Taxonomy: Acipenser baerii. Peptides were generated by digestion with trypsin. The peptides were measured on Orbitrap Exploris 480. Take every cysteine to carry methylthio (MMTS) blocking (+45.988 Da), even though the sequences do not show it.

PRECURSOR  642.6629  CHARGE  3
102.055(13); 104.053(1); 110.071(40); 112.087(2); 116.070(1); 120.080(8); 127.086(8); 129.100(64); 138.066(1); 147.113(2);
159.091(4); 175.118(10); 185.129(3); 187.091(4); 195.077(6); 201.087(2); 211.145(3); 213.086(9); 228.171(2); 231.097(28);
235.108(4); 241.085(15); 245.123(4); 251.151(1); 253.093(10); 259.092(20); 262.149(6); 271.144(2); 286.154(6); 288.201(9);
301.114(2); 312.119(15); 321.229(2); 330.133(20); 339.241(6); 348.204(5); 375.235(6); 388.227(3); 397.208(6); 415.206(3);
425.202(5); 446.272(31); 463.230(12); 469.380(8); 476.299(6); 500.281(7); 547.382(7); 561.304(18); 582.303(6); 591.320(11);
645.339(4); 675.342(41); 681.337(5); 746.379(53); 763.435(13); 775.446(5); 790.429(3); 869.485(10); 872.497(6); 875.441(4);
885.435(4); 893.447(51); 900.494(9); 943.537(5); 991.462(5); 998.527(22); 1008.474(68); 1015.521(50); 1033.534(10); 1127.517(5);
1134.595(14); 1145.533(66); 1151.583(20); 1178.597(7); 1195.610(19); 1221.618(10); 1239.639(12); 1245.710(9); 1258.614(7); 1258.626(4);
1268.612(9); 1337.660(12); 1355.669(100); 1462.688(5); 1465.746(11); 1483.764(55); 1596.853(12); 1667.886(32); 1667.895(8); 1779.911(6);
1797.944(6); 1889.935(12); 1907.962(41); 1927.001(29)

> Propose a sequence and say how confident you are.
EEALKPLHDFANDAISR [secure, 99%]

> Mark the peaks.
1355.669 y12; 1008.474 y9; 1145.533 y10; 1483.764 y13; 746.379 y7; 893.447 y8; 1015.521 b9-18; 675.342 y6; 110.071 H immonium; 1667.886 y15; 446.272 y4; 231.097 a2; 330.133 b3; 259.092 b2; 561.304 y5; 312.119 b3-18; 763.435 b7-18; 102.055 a1; 1337.660 y12-18; 463.230 internal PLHD; 1596.853 y14; 1465.746 y13-18; 175.118 y1; 253.093 internal HD; 1033.534 b9; 900.494 b8-18; 120.080 F immonium; 1258.614 y11; 476.299 internal KPLH; 262.149 y2; 1779.911 y16-17; 339.241 internal LKP; 375.235 y3; 348.204 internal PLH; 1462.688 b13-18; 681.337 internal PLHDFA; 1127.517 y10-18; 425.202 b4-18; 245.123 y2-17; 875.441 y8-18; 185.129 internal AL; 211.145 internal PL; 301.114 internal AND; 112.087 R-17 immonium; 201.087 internal EA; 251.151 internal LH

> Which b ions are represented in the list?
b2, b3 and b9.

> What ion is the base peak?
The m/z 1355.669 peak is y12, meaning the last 12 residues (PLHDFANDAISR), charge 1+.